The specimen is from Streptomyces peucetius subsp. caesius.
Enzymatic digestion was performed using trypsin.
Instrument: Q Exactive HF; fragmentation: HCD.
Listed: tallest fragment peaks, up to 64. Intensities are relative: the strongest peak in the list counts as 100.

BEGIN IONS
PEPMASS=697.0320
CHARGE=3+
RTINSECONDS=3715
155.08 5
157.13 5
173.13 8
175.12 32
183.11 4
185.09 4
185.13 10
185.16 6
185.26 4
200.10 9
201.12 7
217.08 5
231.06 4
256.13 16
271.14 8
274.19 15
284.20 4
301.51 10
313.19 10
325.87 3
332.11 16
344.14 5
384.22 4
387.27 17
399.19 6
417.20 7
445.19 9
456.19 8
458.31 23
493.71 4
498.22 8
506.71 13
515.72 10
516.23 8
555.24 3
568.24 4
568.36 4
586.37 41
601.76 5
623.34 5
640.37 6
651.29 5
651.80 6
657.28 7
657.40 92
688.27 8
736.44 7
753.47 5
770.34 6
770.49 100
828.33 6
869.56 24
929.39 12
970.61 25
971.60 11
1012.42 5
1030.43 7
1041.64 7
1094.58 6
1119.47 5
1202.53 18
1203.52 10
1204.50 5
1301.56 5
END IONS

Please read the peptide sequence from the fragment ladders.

Precursor m/z 697.0320 at 3+ works out to 2088.074 Da neutral mass.

y ions in order from the C-terminus, measured from water plus a proton (19.018):
y1 175.12: +156.10 = R
y2 274.19: +99.07 = V
y3 387.27: +113.08 = L/I
y4 458.31: +71.04 = A
y5 586.37: +128.06 = Q
y6 657.40: +71.03 = A
y7 770.49: +113.09 = L/I
y8 869.56: +99.07 = V
y9 970.61: +101.05 = T
y10 1041.64: +71.03 = A
Final y -> MH+: 1047.44 = a gap (residues unknown)

b series, N-terminal end first, starting from the mass of a proton (1.007):
b2 217.08: +216.07 = a gap that may be D + T, or E + S (this step gives no order)
b3 332.11: +115.03 = D
b4 445.19: +113.08 = L/I
b5 516.23: +71.04 = A
b7 688.27: +172.04 = a gap that may be D + G (this step gives no order)
b? 1119.47: +431.20 = a gap (residues unknown)

From b 688.27, y 1041.64 and the neutral mass: 360.18 = a gap (residues unknown)

So far the sequence reads [216.07 Da]DLA[172.04 Da][360.18 Da]ATVLAQALVR, with masses in place of the unread parts. L = Leu or Ile.

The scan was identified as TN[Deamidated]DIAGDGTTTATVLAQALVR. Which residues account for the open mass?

Gap 216.07 -> TN[Deamidated] (216.075)
Gap 172.04 -> GD (172.048)
Gap 360.18 -> GTTT (360.164)
Whole peptide: calculated 2088.070 Da, measured 2088.074.

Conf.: 98%
Annotation:
157.13,int IA-CO
173.13,int TV-CO
175.12,y1
183.11,int TV-H2O
185.13,int IA
200.10,int AQ
201.12,int TV
217.08,b2
231.06,int N[Deamidated]D
271.14,int AQA
274.19,y2
284.20,int VLA
313.19,int LAQ
332.11,b3
344.14,int N[Deamidated]DI
387.27,y3
417.20,a4
445.19,b4
458.31,y4
498.22,b5-H2O
516.23,b5
555.24,b6-H2O
586.37,y5
640.37,y6-NH3
657.40,y6
688.27,b7
753.47,y7-NH3
770.49,y7
828.33,b9-H2O
869.56,y8
929.39,b10-H2O
970.61,y9
1030.43,b11-H2O
1041.64,y10
1119.47,b12
1202.53,b13-H2O